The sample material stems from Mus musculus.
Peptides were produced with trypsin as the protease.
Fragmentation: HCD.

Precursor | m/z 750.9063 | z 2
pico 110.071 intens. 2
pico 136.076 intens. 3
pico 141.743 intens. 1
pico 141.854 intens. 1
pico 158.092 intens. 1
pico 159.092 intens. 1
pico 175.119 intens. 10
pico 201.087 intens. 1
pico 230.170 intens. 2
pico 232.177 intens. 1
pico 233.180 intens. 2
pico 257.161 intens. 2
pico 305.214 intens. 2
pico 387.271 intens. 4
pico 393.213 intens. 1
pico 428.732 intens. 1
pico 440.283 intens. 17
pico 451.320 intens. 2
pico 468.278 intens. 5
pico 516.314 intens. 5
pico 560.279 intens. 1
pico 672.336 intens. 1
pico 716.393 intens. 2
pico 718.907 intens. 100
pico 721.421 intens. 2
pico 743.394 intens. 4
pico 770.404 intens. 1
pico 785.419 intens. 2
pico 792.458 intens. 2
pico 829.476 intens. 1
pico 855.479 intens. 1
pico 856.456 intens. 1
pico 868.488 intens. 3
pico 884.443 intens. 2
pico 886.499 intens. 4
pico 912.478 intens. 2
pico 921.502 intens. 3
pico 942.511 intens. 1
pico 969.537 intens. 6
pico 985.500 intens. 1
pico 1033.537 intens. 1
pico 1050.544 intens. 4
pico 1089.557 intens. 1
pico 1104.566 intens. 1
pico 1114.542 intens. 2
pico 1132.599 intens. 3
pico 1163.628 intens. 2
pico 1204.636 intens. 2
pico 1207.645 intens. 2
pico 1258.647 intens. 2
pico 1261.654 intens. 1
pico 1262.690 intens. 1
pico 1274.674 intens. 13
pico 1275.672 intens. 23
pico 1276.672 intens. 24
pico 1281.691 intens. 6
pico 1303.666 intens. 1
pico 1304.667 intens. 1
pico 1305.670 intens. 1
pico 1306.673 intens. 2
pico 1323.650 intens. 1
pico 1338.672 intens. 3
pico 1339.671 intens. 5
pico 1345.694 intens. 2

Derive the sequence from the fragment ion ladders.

The precursor appears at m/z 750.9063 with charge 2+; its neutral mass is 1499.798 Da.

The y ladder begins at 19.018 (water plus a proton) and is read from the C-terminus:
y1 175.119: +156.101 = R
y3 387.271: +212.152 = a gap that may be L/I + V (this step gives no order)
y4 516.314: +129.043 = E
y6 716.393: +200.079 = a gap that may be A + E, or C + P (this step gives no order)
y7 829.476: +113.083 = L/I
y8 886.499: +57.023 = G
y9 1033.537: +147.038 = M(+15.99)
Between the last y ion and the whole peptide (MH+): 467.27 = Y with the terminal +304.21

b series, read from the N-terminus, starting from a proton (1.007):
b1 468.278: +467.271 = Y with the terminal +304.21
b3 672.336: +204.058 = a gap that may be C + T, or G + M(+15.99) (this step gives no order)
b4 785.419: +113.083 = L/I
b5 856.456: +71.037 = A
b6 985.500: +129.044 = E
b7 1114.542: +129.042 = E
Subtracting water and the last b ion from MH+: 368.25 = unidentified residues

These steps get as far as (tmtpro)-YM(ox)GLAEE<212.152>R, leaving the gaps open. Mass does not tell L from I, so L stands for either.

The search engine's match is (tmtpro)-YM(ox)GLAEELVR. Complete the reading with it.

The gap of 212.152 is LV, calculated 212.152.
Total: 1499.798 Da calculated, 1499.798 Da from the precursor.

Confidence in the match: near certain, 99%
Peak labels:
Imm-Y	136.076
y1-NH3	158.092
y1	175.119
y2-NH3	257.161
tag ion	305.214
y3	387.271
a1	440.283
b1	468.278
y4	516.314
b3	672.336
y6	716.393
prec-CH4SO++	718.907
b4-CH4SO	721.421
b4	785.419
b5-CH4SO	792.458
y7	829.476
b5	856.456
y8-H2O	868.488
y8	886.499
b6-CH4SO	921.502
y9-CH4SO	969.537
b6	985.500
y9	1033.537
b7-CH4SO	1050.544
b7	1114.542
b8-CH4SO	1163.628
b9-CH4SO	1262.690